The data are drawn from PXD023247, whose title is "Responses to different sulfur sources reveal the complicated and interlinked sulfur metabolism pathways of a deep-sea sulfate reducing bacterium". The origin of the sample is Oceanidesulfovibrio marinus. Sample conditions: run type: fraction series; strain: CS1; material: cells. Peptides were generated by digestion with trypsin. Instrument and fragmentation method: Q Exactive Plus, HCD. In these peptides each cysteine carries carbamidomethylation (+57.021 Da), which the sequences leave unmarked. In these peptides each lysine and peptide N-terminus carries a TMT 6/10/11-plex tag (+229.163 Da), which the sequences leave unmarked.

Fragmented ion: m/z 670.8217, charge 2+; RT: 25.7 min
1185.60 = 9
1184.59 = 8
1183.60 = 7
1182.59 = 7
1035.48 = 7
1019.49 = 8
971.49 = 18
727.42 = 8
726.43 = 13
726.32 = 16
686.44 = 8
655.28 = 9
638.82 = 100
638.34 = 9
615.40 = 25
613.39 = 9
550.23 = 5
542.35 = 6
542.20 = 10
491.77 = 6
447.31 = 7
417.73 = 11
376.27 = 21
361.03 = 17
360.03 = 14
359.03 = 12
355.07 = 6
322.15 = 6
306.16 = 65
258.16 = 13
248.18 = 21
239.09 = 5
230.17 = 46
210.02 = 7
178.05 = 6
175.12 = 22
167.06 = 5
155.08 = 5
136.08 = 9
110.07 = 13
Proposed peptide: SLM[+15.9949]VDEDMR
Certainty: probable, 90%
Alternatives: none
Modifications: oxidation on M3
Chemical formula: C51[13C]4H94N13[15N]O20S2
Calculated monoisotopic mass: 1339.6315 Da
Error: -2.0 ppm
Share of listed intensity explained: 45%
Bonds covered: 3 of 8
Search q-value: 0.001
Species: Oceanidesulfovibrio marinus
Neutral mass: 1339.629 Da
Stretches of unproven order: S1-D5, E6-D7
Interpreted peaks: {"precursor-CH4SO++": 638.82, "y2+": 306.16, "cleaved tag": 230.17, "y1+": 175.12, "b7-CH4SO+": 971.49, "b5-CH4SO+": 727.42, "b7+": 1035.48, "y4+": 550.23}